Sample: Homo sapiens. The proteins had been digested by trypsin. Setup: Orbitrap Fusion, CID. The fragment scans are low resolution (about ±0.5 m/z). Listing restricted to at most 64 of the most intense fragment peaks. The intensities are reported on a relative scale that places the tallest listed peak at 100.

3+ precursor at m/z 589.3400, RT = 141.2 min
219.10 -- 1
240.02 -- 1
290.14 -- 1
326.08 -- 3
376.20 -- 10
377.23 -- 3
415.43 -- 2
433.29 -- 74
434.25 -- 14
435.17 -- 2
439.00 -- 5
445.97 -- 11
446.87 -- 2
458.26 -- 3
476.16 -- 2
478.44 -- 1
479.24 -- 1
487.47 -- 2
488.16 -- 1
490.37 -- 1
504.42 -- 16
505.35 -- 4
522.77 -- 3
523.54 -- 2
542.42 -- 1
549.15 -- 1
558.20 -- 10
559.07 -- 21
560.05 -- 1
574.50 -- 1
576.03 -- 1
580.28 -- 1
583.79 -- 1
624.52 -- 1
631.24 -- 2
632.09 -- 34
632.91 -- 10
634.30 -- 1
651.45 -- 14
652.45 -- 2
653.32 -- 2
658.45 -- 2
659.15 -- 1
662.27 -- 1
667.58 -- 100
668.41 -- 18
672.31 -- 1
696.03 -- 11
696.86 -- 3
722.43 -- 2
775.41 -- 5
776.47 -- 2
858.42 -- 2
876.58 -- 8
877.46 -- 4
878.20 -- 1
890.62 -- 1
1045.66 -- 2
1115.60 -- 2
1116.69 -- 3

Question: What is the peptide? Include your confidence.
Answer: [TMT6plex]-M[Oxidation]WVLTPAAFAGK[TMT6plex] (99%)

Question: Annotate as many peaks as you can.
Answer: 376.20 y1; 433.29 y2; 434.25 y2+i; 445.97 y7²⁺; 504.42 y3; 505.35 y3+i; 522.77 b7²⁺; 558.20 b8²⁺; 632.09 b9²⁺; 651.45 y4; 652.45 y4+i; 658.45 b10-H2O²⁺; 667.58 b10²⁺; 775.41 b4; 776.47 b4+i; 876.58 b5; 877.46 b5+i

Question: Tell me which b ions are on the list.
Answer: b4, b5, b7, b8, b9 and b10.

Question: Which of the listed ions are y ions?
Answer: y1, y2, y3, y4 and y7.